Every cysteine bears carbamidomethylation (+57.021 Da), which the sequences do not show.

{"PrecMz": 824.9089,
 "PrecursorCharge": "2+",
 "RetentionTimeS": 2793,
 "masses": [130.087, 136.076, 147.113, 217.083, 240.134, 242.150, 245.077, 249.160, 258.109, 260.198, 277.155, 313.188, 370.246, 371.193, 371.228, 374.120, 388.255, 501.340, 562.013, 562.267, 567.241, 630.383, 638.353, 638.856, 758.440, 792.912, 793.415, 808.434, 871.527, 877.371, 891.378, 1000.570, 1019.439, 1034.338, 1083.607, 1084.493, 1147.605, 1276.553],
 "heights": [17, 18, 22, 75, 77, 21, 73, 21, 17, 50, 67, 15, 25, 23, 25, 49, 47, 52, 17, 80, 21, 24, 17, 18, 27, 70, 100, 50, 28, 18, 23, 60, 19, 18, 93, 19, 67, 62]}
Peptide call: DEEKM[Oxidation]ELQEIQLK [uncertain] / DEEKM[Oxidation]EIQEIQLK [uncertain]
Measured neutral mass: 1647.803 Da
What each peak is, taking the likeliest candidate:
- 793.42: p-CH4SO++ M+1
- 1083.61: y9-CH4SO
- 217.08: a2
- 245.08: b2
- 792.91: p-CH4SO++
- 1147.61: y9
- 1000.57: y8
- 501.34: y4
- 260.20: y2
- 374.12: b3
- 388.26: y3
- 871.53: y7
- 758.44: y6
- 371.23: y3-NH3
- 370.25: y3-H2O
- 630.38: y5
- 891.38: b7
- 371.19: int. ELQ
- 147.11: y1
- 242.15: int. LQ
- 1019.44: b8
- 638.86: y10++ M+1
- 258.11: int. QE
- 638.35: y10++
- 130.09: y1-NH3

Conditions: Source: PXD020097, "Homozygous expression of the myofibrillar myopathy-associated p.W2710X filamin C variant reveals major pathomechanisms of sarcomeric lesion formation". The material is from Mus musculus. Conditions of this sample: material: soleus muscle fiber sarcoplasm, laser-microdissected; extract: tryptic digest. The enzyme used for digestion was trypsin. MS/MS acquired on Q Exactive.